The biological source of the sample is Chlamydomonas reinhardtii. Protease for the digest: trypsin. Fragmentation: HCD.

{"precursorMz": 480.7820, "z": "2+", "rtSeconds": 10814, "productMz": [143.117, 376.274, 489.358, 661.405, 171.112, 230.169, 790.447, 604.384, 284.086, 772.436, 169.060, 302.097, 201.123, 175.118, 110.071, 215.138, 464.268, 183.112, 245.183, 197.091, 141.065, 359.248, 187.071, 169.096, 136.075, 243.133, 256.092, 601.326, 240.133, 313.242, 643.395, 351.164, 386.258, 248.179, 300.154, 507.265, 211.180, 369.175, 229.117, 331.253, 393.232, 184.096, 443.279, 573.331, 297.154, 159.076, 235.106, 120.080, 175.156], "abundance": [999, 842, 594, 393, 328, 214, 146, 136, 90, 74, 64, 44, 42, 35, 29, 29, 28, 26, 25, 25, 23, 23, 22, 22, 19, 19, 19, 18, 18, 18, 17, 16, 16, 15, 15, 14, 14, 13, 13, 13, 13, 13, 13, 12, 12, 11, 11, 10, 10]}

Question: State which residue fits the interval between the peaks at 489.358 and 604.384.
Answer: Difference 115.026, in line with aspartate (D) (residue mass 115.027).

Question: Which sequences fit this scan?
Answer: GLEGDLK(tmt)
Confidence in the match: 98%
Other possibilities: none

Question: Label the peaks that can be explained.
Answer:
143.12 → a2
376.27 → y1
489.36 → y2
661.41 → y4
171.11 → b2
230.17 → cleaved tag
790.45 → y5
604.38 → y3
284.09 → int EGD-H2O
772.44 → y5-H2O
169.06 → int EG-H2O
302.10 → int EGD
201.12 → int DL-CO
215.14 → int LE-CO
359.25 → y1-NH3
187.07 → int EG
243.13 → int LE
643.40 → y4-H2O
300.15 → b3
229.12 → int DL
159.08 → int EG-CO

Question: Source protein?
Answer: Radial spike protein 8 (RSP8, Q27YU6), residues 223 to 229.

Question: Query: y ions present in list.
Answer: y1, y2, y3, y4 and y5.

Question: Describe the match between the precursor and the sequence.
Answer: Calculation gives m/z 480.7818, hence an error of +0.4 ppm.